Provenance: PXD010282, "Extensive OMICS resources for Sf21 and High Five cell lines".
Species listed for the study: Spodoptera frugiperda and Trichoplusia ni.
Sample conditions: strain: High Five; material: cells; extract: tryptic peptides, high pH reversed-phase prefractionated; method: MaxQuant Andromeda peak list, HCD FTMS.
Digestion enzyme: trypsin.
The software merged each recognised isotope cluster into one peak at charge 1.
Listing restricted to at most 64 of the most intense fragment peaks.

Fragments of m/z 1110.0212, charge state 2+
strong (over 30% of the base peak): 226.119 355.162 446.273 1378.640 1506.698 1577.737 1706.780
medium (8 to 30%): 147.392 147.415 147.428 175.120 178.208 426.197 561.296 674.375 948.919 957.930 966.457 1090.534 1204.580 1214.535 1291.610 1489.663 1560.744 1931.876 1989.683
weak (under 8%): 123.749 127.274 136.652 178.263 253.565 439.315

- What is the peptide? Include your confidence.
  SVTPQEAQSSNGNMNLDSAIR 0.99

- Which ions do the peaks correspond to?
  y1 175.120
y4 446.273
y5 561.296
y10 1090.534
y11 1204.580
y12 1291.610
y13 1378.640
y14 1506.698
y15 1577.737
y16 1706.780
y18++ 966.457
y14-NH3 1489.663
y18-NH3++ 957.930
internal PQ 226.119
internal PQE 355.162
internal PQEA 426.197